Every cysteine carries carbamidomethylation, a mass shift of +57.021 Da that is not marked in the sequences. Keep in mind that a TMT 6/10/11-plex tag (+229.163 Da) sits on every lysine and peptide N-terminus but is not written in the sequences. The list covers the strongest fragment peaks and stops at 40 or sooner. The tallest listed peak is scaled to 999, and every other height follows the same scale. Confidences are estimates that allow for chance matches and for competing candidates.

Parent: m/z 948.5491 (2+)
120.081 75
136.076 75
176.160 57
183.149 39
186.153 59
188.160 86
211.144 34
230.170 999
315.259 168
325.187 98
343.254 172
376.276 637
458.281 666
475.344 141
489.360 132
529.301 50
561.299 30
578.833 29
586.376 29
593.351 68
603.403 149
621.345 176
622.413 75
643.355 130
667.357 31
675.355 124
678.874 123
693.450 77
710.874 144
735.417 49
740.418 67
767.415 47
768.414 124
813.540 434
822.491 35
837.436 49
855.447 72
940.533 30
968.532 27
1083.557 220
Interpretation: IDYFSLDPLNIK
Posterior probability: 0.99
Elemental formula: C84[13C]8H144N16[15N]2O24
Calculated mass: 1895.0810 Da
Precursor error: +1.4 ppm
Matched intensity: 78%
Bond coverage: 10 of 11
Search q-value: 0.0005
Protein match: EH domain-binding protein 1-like protein 1 (Ehbp1l1, Q99MS7)
Species: Mus musculus
Measured neutral mass: 1895.084 Da
Peak assignments:
376.276	y1
489.360	y2
603.403	y3
813.540	y5
343.254	b1
458.281	b2
621.345	b3
768.414	b4
855.447	b5
968.532	b6
1083.557	b7
586.376	y3-NH3
837.436	b5-H2O
315.259	a1
593.351	a3
740.418	a4
940.533	a6
183.149	internal PL-CO
211.144	internal PL
325.187	internal PLN
120.081	imm(F)
136.076	imm(Y)
230.170	tag ion

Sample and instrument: Source species: Mus musculus. Recorded for this sample: strain: C57BL/6 background; material: tibialis anterior muscle; health: mixed: healthy and Duchenne muscular dystrophy models; time: 80 weeks of age; multiplexed genotypes: wild type, mdx, mdx52 (3 mice each); fraction: IEF fraction 24. The proteins underwent trypsin digestion. Spectra from Q Exactive, fragmentation method HCD.